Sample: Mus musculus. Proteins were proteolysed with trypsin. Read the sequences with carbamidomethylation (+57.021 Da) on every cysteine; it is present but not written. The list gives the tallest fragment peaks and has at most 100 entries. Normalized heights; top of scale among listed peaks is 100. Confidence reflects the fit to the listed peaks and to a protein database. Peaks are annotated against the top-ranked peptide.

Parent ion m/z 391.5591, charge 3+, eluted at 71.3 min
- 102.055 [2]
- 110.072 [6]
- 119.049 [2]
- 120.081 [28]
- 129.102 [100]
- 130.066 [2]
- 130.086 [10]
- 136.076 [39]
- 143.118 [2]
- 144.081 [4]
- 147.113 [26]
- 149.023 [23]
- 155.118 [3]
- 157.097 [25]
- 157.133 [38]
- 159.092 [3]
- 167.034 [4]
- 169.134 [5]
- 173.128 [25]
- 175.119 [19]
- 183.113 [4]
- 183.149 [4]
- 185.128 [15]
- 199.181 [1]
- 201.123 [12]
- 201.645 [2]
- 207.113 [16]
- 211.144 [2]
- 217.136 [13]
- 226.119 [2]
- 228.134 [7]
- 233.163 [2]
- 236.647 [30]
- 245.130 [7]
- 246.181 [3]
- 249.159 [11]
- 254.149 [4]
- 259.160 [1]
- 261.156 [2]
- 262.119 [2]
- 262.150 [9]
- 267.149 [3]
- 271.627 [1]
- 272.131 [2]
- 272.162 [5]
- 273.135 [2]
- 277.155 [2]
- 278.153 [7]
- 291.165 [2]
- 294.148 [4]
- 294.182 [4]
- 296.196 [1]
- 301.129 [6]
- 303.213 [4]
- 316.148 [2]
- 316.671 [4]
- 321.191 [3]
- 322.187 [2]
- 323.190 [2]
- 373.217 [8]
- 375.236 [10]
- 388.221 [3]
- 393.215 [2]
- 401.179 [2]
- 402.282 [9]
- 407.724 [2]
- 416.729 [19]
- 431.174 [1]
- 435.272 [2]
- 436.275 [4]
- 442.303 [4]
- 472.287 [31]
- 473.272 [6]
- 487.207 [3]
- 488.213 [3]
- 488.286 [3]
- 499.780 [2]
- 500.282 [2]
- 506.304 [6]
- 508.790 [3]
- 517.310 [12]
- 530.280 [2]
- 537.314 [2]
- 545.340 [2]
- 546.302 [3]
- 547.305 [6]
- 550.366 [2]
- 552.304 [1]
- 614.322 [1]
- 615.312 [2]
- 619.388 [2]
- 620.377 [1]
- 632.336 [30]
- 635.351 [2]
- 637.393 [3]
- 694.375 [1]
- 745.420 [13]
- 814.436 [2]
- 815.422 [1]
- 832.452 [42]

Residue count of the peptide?
Its length is 11 residues.

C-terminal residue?
Arginine, i.e. R.

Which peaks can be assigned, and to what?
y1 175.119; y2 303.213; y3 402.282; y3 2+ 201.645; y4 517.310; y4 2+ 259.160; y5 632.336; y5 2+ 316.671; y6 745.420; y6 2+ 373.217; y7 832.452; y7 2+ 416.729; y8 2+ 473.272; y9 2+ 508.790; b2 157.097; b3 228.134; b10 2+ 499.780; y4-NH3 500.282; y5-H2O 614.322; y5-NH3 615.312; y7-H2O 814.436; y7-NH3 815.422; y7-H2O 2+ 407.724; a2 129.102; internal ALS-H2O 254.149; internal ALS 272.162; internal SLD 316.148; internal SLDD 431.174

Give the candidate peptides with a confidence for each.
#1 GVALSLDDVKR (confidence 99%)

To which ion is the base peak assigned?
The identity of the m/z 129.102 peak is a2: the first 2 residues (GV), charge 1+, minus CO.